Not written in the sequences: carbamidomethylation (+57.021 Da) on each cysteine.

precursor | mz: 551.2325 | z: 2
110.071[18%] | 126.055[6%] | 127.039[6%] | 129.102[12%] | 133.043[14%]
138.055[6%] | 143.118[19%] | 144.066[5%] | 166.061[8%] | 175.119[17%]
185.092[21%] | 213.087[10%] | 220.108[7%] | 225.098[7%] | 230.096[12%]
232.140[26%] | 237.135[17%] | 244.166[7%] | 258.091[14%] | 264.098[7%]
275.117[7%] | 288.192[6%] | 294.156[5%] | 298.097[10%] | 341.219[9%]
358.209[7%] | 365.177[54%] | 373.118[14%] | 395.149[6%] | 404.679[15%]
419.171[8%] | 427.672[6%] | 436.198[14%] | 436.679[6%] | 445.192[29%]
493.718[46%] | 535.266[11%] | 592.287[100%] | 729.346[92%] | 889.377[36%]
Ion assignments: 175.12 = y1 +R; 436.20 = y3 +TC; 535.27 = y4 +V; 592.29 = y5 +G; 729.35 = y6 +H; 365.18 = y6 2+; 889.38 = y7 +C; 445.19 = y7 2+; 493.72 = y8 2+ +P; 213.09 = b2 +DP; 373.12 = b3 +C; 419.17 = y3-NH3; 436.68 = y7-NH3 2+; 185.09 = a2; 230.10 = internal PC-CO; 258.09 = internal PC; 294.16 = internal HGV; 298.10 = internal CH; 395.15 = internal PCH; 110.07 = imm H; 133.04 = imm C(cam)
Candidate: DPCHGVTCR
Certainty: 99%
PTMs: only the fixed ones; Chemical formula: C42H68N16O15S2; Precursor error: +1.2 ppm; Explained intensity: 74%; Source protein: IgGFc-binding protein (FCGBP, Q9Y6R7); Order taken from the database: T7-C8

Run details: The sample was prepared from Homo sapiens. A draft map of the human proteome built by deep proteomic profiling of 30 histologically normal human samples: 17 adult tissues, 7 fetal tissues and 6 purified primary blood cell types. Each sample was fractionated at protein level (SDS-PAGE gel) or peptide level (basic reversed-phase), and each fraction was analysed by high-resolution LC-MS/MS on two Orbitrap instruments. The sample: clinical group: histologically normal; time: adult; material: colon; extract: basic reversed-phase peptide fractionation; method: basic reversed-phase fractionation, LTQ Orbitrap Elite; fraction: 13. Digestion was done with trypsin. Ion dissociation was performed by HCD.